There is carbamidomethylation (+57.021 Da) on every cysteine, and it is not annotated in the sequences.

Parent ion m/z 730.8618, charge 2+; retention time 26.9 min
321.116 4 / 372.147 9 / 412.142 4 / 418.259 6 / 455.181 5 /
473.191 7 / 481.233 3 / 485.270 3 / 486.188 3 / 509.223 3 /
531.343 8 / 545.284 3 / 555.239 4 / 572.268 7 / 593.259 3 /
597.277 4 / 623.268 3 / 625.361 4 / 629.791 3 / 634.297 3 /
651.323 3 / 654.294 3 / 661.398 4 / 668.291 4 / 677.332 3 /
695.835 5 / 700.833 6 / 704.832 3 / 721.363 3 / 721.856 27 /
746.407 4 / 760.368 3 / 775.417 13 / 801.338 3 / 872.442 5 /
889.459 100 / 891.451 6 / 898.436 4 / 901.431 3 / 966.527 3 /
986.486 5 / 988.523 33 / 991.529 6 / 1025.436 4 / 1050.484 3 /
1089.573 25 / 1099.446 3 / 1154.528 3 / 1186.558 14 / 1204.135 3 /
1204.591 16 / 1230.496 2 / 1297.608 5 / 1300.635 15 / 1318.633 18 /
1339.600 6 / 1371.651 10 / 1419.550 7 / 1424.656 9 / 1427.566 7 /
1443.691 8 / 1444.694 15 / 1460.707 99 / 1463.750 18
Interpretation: AANDTVNDELSALK
Probability correct: 99%
Modified residues: none
Chemical formula: C60H101N17O25
Monoisotopic mass: 1459.7155 Da
Precursor error: -4.4 ppm
Share of listed intensity explained: 71%
Backbone bonds with an ion: 9 of 13
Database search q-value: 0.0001
Protein: Uncharacterized protein (PDIGIT_LOCUS4824, A0A9W4XNP3)
Residues: 1053-1066
Organism: Periconia digitata
Neutral mass: 1459.709 Da
Termini: one end was not made by the enzyme
Annotation: 372.147 [b4] | 418.259 [y4] | 455.181 [b5-H2O] | 473.191 [b5] | 531.343 [y5] | 545.284 [y10 2+] | 555.239 [b6-NH3] | 572.268 [b6] | 651.323 [y12-NH3 2+] | 668.291 [b7-H2O] | 721.856 [p-H2O 2+] | 775.417 [y7] | 801.338 [b8] | 872.442 [y8-NH3] | 889.459 [y8] | 988.523 [y9] | 1025.436 [b10-H2O] | 1089.573 [y10] | 1186.558 [y11-H2O] | 1204.591 [y11] | 1297.608 [b13-NH3] | 1300.635 [y12-H2O] | 1318.633 [y12] | 1371.651 [y13-H2O] | 1460.707 [p]

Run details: Species: Periconia digitata. The peptides come from proteins digested with trypsin. MS used: timsTOF Pro.